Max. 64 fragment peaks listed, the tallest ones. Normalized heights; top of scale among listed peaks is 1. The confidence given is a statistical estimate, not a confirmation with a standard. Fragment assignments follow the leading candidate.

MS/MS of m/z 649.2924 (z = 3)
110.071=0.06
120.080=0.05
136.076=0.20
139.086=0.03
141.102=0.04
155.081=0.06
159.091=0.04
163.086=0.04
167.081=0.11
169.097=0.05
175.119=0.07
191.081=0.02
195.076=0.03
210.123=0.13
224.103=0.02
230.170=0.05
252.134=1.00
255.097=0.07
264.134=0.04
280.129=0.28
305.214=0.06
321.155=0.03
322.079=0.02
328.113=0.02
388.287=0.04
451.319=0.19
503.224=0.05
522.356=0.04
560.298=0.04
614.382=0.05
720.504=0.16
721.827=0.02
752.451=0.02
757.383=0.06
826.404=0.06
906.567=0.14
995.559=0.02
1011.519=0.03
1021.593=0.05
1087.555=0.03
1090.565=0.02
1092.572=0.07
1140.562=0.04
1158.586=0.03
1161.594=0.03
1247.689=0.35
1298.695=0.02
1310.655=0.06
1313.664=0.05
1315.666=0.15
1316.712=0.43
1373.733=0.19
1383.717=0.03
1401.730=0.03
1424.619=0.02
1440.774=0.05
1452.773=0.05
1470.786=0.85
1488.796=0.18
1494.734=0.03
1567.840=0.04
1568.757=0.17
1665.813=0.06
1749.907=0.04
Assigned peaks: 175.119 is y1 +R, 720.504 is y3 +K(+304.21)L, 906.567 is y5 +AD, 1021.593 is y6 +D, 1247.689 is y8 +PE, 1568.757 is y11 +PGS(+79.97), 1665.813 is y12 +P, 1316.712 is y9-H3PO4, 1373.733 is y10-H3PO4, 1470.786 is y11-H3PO4, 1567.840 is y12-H3PO4, 280.129 is b3-H3PO4, 155.081 is int(PG), 252.134 is int(PPG), 322.079 is int(PGS(+79.97)), 305.214 is intact tag
Sequence: (+42.01)-AS(+79.97)PPGS(+79.97)PEDADK(+304.21)LR
Conf.: 99%
Molecular formula: C70[13C]7H127N19[15N]2O33P2 | Share of listed intensity explained: 60% | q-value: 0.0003 | Taxon: Rattus norvegicus | Measured neutral mass: 1944.855 Da | Residues the ladder does not order: A1-S2, P4-S6, P7-E8, A10-D11, K12-L13

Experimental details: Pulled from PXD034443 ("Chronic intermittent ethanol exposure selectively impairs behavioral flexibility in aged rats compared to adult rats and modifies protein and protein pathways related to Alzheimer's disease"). The sample is from Rattus norvegicus. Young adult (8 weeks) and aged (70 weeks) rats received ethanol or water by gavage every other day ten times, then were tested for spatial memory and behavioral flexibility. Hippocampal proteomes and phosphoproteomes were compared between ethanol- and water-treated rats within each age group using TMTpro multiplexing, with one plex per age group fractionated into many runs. Experimental condition: material: hippocampus; time: young adult (8 weeks old at start); extract: phosphopeptide enrichment; tmt mix: ethanol gavage and water gavage rats; fraction: 3. Protein cleavage by trypsin. MS instrument: Q Exactive HF.